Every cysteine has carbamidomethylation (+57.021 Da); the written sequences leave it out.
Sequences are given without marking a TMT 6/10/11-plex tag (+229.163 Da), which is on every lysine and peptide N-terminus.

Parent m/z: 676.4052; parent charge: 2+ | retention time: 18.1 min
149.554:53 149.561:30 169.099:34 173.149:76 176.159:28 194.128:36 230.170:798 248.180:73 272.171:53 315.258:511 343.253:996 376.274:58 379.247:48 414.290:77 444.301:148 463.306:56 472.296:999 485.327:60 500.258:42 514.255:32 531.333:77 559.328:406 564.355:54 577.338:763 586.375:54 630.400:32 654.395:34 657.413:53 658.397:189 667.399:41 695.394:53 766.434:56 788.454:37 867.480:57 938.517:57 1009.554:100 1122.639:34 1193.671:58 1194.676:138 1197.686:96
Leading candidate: LAATAMTSK
Confidence: 99%
PTMs: only the fixed ones
Molecular formula: C53[13C]8H108N12[15N]2O17S
Monoisotopic mass: 1350.7947 Da
Mass error: +0.9 ppm
Share of listed intensity explained: 47%
Bonds covered: 8 of 8
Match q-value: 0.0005
Protein: T-complex protein 1 subunit eta (CTHT_0018870, G0S2X8)
Protein positions: 180-188
Precursor neutral mass: 1350.796 Da
Stretches of unproven order: none
What each peak is: 230.170 = cleaved tag; 315.258 = a1; 343.253 = b1; 376.274 = y1; 414.290 = b2; 463.306 = y2; 485.327 = b3; 564.355 = y3; 586.375 = b4; 657.413 = b5; 667.399 = precursor-H2O^2+; 695.394 = y4; 766.434 = y5; 788.454 = b6; 867.480 = y6; 938.517 = y7; 1009.554 = y8

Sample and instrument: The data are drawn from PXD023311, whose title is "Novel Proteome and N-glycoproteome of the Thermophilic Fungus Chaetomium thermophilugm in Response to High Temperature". Organism: Thermochaetoides thermophila. Recorded for this sample: strain: CGMCC 3.17990; material: mycelium; medium: CCM medium; time: 3 days growth; temperature: 30, 50 and 55 °C mixed in one TMT set; fraction: 5. Enzymatic digestion was performed using trypsin. The mass spectrometer used was Q Exactive Plus, with HCD as the fragmentation method.